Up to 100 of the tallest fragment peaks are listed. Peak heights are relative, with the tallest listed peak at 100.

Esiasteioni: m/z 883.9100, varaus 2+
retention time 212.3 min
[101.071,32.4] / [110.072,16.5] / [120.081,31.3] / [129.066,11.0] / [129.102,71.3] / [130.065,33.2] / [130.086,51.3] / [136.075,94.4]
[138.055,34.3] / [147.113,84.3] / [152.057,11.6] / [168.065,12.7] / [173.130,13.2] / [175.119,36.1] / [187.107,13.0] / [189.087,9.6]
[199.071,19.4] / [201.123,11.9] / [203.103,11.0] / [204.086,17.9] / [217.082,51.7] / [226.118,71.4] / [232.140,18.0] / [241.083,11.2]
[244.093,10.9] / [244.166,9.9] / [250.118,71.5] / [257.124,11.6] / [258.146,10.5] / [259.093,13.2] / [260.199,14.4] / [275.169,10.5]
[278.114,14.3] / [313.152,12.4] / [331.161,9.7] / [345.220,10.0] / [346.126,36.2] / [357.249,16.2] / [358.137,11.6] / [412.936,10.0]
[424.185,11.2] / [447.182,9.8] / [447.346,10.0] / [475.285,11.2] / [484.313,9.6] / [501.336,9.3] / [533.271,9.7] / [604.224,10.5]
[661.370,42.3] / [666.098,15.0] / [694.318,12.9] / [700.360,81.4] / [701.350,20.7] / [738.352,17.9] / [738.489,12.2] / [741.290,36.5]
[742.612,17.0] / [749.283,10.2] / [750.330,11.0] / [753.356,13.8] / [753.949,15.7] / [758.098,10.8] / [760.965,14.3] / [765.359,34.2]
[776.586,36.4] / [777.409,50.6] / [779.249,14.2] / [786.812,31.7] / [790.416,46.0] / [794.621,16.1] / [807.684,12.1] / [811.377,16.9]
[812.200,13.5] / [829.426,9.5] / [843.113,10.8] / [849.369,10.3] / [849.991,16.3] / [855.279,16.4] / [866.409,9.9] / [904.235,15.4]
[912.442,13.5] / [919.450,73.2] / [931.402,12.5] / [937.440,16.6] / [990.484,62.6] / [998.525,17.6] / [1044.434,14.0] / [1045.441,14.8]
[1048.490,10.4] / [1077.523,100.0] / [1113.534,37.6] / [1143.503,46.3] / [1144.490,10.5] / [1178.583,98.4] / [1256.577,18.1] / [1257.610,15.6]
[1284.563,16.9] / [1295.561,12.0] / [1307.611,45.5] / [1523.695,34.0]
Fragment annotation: y1 at 147.113, y2 at 260.199, y4 at 501.336, y5 at 661.370, y6 at 790.416, y7 at 919.450, y8 at 990.484, y9 at 1077.523, y10 at 1178.583, y11 at 1307.611, y13 at 1523.695, b4 at 331.161, y1-H2O at 129.102, y1-NH3 at 130.086, y4-NH3 at 484.313, y13-H2O++ at 753.356, b3-H2O at 226.118, b4-H2O at 313.152, int. SEE at 346.126, imm(Q) at 101.071
Suggested sequence: GSVSEETSAEEC[+57.0215]QLLK (prob. 99%)
Precursor mass error: +0.8 ppm
Explained intensity: 37%
Bonds covered: 12 of 15
Source protein: Fibrous sheath-interacting protein 2 (FSIP2, Q5CZC0)
Position in protein: 3777-3792
Observed mass: 1765.805 Da

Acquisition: Taxon: Homo sapiens. The sample was digested using trypsin. Peptides were fragmented with HCD.